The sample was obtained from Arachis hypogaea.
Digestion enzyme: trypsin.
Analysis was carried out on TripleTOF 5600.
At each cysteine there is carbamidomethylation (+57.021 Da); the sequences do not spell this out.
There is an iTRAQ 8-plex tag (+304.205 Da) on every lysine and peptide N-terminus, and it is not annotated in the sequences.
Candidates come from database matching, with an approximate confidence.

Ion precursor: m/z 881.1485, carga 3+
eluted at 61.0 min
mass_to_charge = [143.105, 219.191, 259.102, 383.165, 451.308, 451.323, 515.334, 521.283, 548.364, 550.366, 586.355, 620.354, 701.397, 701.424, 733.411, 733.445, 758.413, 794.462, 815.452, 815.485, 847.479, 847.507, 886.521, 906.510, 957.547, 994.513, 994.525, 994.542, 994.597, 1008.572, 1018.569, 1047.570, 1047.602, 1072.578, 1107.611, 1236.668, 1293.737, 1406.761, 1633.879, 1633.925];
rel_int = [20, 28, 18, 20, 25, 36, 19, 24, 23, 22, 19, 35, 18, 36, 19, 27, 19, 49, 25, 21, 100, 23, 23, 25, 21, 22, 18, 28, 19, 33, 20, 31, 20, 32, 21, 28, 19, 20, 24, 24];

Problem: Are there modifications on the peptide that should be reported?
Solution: Nope.

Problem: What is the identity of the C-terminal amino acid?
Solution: Lysine, symbol K.

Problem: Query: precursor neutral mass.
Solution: 2640.424 Da, which is the difference m/z − 1.00728 multiplied by 3.

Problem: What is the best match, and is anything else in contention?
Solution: TDVINFLEGLNLTLEDVK, probability 99%

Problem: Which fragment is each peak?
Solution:
y1 +K 451.323
y2 +V 550.366
y4 +ED 794.462
y6 +TL 1008.572
b2 +TD 521.283
b3 +V 620.354
b4 +I 733.445
b5 +N 847.479
b6 +F 994.542
b7 +L 1107.611
b8 +E 1236.668
b9 +G 1293.737
b10 +L 1406.761
b12 +NL 1633.925
y12-H2O^2 815.485

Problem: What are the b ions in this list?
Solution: b2, b3, b4, b5, b6, b7, b8, b9, b10 and b12.

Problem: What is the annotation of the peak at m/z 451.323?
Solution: Ion y1 is the peak at m/z 451.323: the last residue (K), charge 1+.